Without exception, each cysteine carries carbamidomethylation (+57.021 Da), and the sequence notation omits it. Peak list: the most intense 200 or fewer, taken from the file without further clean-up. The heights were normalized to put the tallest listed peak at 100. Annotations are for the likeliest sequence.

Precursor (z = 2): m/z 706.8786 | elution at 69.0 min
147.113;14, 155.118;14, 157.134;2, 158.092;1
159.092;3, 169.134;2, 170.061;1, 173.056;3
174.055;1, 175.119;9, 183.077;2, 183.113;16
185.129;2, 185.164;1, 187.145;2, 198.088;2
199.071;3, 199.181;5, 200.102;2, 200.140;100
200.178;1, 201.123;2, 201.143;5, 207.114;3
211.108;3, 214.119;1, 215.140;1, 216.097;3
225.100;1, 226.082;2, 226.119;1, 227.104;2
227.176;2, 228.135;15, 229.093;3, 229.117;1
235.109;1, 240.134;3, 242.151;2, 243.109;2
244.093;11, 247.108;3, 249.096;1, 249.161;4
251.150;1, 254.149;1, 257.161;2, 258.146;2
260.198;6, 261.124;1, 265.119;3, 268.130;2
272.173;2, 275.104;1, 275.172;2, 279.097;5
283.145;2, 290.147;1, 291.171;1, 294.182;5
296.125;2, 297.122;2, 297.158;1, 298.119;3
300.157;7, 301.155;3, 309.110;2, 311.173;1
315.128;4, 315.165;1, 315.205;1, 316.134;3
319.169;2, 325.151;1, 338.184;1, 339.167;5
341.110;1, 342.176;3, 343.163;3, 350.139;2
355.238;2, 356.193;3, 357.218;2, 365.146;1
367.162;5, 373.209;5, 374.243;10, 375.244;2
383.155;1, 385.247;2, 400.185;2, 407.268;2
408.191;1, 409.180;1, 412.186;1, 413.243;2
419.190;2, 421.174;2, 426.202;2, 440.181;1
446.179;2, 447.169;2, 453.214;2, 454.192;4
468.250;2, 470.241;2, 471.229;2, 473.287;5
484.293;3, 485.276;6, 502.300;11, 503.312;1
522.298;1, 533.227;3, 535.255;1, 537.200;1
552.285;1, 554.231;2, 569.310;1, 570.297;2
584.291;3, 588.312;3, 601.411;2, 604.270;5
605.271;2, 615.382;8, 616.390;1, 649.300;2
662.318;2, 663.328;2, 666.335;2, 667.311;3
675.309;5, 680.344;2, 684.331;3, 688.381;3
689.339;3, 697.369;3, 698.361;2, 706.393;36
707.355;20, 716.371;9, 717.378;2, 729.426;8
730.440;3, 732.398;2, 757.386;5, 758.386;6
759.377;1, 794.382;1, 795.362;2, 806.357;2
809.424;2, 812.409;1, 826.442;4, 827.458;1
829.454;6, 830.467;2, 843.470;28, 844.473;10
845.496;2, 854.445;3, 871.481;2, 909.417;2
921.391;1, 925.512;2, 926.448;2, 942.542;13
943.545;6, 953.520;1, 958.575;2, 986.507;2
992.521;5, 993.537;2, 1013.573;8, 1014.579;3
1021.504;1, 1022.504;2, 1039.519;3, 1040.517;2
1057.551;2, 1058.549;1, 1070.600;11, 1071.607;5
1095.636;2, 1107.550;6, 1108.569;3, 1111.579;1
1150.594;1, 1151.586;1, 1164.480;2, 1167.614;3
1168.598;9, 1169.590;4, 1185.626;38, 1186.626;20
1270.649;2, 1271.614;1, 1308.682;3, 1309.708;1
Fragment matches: 147.113 (y1), 173.056 (internal N[+0.9840]G), 200.140 (a2), 201.123 (internal LN[+0.9840]-CO), 201.143 (a2+i), 211.108 (b2-NH3), 214.119 (internal VN), 228.135 (b2), 229.093 (internal NN), 229.117 (internal LN[+0.9840]), 242.151 (internal LQ), 243.109 (internal QN), 244.093 (internal N[+0.9840]GA), 260.198 (y2), 315.165 (a3), 325.151 (b3-H2O), 342.176 (internal NNL), 343.163 (b3), 356.193 (internal NLQ), 357.218 (y3-NH3), 374.243 (y3), 375.244 (y3+i), 383.155 (b4-NH3), 400.185 (b4), 453.214 (b5-H2O), 454.192 (b5-NH3), 484.293 (y4-H2O), 485.276 (y4-NH3), 502.300 (y4), 552.285 (b6-H2O), 615.382 (y5), 616.390 (y5+i), 667.311 (b7-NH3), 684.331 (b7), 698.361 (prec-NH3^2), 729.426 (y6), 826.442 (y7-NH3), 843.470 (y7), 844.473 (y7+i), 925.512 (y8-NH3), 942.542 (y8), 943.545 (y8+i), 1013.573 (y9), 1014.579 (y9+i), 1021.504 (b10-H2O), 1039.519 (b10), 1040.517 (b10+i), 1070.600 (y10), 1071.607 (y10+i), 1168.598 (y11-NH3), 1185.626 (y11), 1186.626 (y11+i)
Peptide matches:
* NLN[+0.9840]GAVNNLQNLK (confident)
Molecular formula: C59H101N19O21 | Error: +0.5 ppm | Intensity explained: 49% | Bonds covered: 11 of 12 | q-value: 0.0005 | Protein: Uncharacterized protein (A0A8R1WG48) | Location: 234-246 | Order taken from the database: N1-L2

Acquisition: The biological source of the sample is Bombyx mori. Sample details: material: whole animal; time: egg, freshly laid (white); stage: egg. The protease used was trypsin. How were the spectra acquired? On Orbitrap Exploris 480, using HCD.